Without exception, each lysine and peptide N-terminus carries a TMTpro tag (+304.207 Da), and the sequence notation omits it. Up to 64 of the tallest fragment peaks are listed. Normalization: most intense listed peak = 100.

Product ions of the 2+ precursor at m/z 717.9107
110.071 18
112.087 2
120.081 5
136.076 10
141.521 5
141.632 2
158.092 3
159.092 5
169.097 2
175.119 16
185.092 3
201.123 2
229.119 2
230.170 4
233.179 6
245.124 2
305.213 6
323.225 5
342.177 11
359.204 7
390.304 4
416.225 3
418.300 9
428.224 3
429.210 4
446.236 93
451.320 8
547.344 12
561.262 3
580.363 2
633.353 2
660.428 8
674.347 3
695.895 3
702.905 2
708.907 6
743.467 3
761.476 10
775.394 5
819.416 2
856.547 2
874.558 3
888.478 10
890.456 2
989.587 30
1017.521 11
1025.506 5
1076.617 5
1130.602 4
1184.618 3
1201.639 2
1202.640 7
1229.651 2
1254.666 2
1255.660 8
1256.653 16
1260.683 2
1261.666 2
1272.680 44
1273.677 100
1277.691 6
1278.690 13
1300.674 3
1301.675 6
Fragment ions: 112.087 Imm-R-NH3 | 158.092 y1-NH3 | 175.119 y1 | 185.092 internal SP | 201.123 internal ID-CO | 229.119 internal ID | 245.124 y2-NH3 | 305.213 whole tag | 342.177 y3-NH3 | 359.204 y3 | 390.304 a1 | 418.300 b1 | 428.224 y4-H2O | 429.210 y4-NH3 | 446.236 y4 | 547.344 b2 | 561.262 y5 | 660.428 b3 | 674.347 y6 | 708.907 precursor-H2O²⁺ | 743.467 b4-H2O | 761.476 b4 | 775.394 y7 | 856.547 b5-H2O | 874.558 b5 | 888.478 y8 | 989.587 b6 | 1017.521 y9 | 1076.617 b7
ID: LELTIDSPSR
Estimated confidence: secure, 99%
Competing matches: none
Chemical formula: C56[13C]7H108N14[15N]2O21 | Precursor mass error: +1.3 ppm | Bonds covered: 8 of 9 | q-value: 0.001 | From protein: TOG array regulator of axonemal microtubules protein 1 (Togaram1, Q6A070) | Protein positions: 1005-1014 | Protein's organism: Mus musculus | Residues the ladder does not order: P8-S9

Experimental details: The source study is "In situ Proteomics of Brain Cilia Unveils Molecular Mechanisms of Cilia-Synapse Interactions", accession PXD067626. Sample origin: Mus musculus. The protease here was trypsin. Fragmentation was carried out by HCD.